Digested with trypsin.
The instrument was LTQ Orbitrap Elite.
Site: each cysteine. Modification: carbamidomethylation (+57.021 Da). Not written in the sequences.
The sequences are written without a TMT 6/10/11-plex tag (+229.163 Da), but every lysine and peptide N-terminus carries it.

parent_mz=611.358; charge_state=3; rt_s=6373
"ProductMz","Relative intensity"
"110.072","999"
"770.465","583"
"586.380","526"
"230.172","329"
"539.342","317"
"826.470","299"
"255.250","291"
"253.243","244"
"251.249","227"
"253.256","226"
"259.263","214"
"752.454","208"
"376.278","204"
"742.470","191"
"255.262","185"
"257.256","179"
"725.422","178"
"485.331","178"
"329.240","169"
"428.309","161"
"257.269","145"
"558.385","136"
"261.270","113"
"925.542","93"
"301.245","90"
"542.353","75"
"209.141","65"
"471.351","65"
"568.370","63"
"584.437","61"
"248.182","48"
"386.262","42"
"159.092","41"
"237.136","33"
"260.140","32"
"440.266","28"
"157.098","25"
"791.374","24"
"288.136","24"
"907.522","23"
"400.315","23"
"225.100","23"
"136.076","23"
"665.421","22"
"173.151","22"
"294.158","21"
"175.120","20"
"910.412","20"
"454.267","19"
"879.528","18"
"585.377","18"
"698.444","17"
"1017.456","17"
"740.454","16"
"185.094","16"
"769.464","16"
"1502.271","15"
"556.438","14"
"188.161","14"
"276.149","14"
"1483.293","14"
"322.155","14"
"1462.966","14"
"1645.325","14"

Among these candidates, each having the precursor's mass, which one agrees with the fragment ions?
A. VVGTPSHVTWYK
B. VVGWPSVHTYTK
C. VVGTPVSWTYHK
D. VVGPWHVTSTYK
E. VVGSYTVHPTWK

The answer is A, VVGTPSHVTWYK. Totals of matched b and y ions: 12 for A, 4 for B, 5 for C, 5 for D and 4 for E.

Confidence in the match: 0.99
Matched peaks:
ion	m/z
y1+	376.278
y2+	539.342
y3+	725.422
y4+	826.470
y5+	925.542
b1+	329.240
b2+	428.309
b3+	485.331
b4+	586.380
b6+	770.465
b7+	907.522
b7++	454.267
b4-H2O+	568.370
b5-H2O+	665.421
b6-H2O+	752.454
a1+	301.245
a2+	400.315
a4+	558.385
a6+	742.470
a7+	879.528
internal VG	157.098
internal PS	185.094
internal HV-CO	209.141
internal SH	225.100
internal HV	237.136
internal TW-CO	260.140
internal TW	288.136
internal PSH	322.155
imm H	110.072
imm Y	136.076
imm W	159.092
tag ion	230.172